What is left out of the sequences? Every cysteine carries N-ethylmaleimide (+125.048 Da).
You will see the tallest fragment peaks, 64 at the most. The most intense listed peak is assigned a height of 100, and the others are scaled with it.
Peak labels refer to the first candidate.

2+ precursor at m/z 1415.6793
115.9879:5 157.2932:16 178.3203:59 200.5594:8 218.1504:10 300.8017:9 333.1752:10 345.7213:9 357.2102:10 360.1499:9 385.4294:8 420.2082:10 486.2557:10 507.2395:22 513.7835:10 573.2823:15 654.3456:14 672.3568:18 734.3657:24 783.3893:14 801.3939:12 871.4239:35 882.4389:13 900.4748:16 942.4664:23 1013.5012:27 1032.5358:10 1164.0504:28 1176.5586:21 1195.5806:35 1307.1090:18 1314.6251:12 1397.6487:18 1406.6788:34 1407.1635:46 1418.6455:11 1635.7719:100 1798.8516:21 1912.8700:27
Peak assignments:
218.1504	y2
333.1752	y3
420.2082	y4
507.2395	y5
734.3657	y7
871.4239	y8
942.4664	y9
1013.5012	y10
1176.5586	y11
1635.7719	y15
1798.8516	y16
1912.8700	y17
1164.0504	y21++
1314.6251	y24++
1195.5806	b11
1307.1090	b24++
486.2557	b5-H2O
573.2823	b6-H2O
672.3568	b7-H2O
801.3939	b8-H2O
900.4748	b9-H2O
1406.6788	precursor-H2O++
1407.1635	precursor-NH3++
Top candidate: TTSLTSVEVNYPTNFYAAHNISSDAK 0.99
PTMs: none | Monoisotopic mass: 2829.3457 Da | Mass error: -0.6 ppm | Explained intensity: 72% | Cleavages seen: 14 of 25 | Order taken from the database: S3-T5, S6-V9, P12-F15, N20-I21, A25-K26

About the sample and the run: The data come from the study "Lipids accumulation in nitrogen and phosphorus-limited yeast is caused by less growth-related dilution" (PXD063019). Species in the dataset: Yarrowia lipolytica and Rhodotorula toruloides. Recorded for this sample: strain: IFO0880; material: cells; method: label-free data-dependent acquisition, Orbitrap Fusion Lumos. enzyme=trypsin. Ion dissociation was performed by HCD.